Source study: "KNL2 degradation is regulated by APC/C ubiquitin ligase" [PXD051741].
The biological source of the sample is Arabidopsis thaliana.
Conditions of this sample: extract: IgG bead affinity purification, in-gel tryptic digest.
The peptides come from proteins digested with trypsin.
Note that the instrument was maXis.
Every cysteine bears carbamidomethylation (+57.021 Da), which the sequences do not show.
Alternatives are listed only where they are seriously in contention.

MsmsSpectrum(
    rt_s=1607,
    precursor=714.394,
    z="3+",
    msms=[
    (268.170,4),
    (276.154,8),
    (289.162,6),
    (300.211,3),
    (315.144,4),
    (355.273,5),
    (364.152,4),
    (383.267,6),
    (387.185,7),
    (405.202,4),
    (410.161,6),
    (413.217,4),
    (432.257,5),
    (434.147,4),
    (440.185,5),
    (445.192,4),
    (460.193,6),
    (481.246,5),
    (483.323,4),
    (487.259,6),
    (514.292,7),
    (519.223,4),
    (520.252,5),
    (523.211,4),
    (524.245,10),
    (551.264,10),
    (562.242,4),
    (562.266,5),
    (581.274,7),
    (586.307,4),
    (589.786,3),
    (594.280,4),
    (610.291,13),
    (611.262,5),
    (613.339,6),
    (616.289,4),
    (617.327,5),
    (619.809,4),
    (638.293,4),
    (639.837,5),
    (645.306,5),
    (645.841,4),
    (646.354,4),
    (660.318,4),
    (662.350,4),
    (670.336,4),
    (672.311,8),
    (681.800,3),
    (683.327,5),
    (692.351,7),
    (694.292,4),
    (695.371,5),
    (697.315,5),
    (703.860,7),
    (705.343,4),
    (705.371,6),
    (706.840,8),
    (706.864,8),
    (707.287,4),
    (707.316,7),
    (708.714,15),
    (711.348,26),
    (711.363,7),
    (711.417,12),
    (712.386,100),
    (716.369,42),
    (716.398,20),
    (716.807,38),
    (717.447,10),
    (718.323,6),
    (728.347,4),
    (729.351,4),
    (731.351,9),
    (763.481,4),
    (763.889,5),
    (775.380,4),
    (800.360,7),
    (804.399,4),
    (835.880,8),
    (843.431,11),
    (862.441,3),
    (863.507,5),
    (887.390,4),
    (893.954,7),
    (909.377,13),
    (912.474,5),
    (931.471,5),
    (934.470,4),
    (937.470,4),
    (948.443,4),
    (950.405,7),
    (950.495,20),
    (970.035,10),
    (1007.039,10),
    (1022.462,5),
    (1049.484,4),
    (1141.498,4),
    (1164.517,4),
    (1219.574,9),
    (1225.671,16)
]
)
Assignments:
* 731.351 = y7
* 931.471 = y9
* 639.837 = y12 2+
* 843.431 = y16 2+
* 893.954 = y17 2+
* 950.495 = y18 2+
* 1007.039 = y19 2+
* 355.273 = b3
* 863.507 = b8
* 432.257 = b8 2+
* 387.185 = y4-NH3
* 616.289 = y6-H2O
* 708.714 = prec-NH3 3+
Plausible peptides:
#1 KILTAAQHPHLSIPETEAGK: 0.90
Modifications: none; Elemental formula: C95H157N27O29; Order not shown by the fragments: A5-H8, P9-L11, S12-I13, P14-K20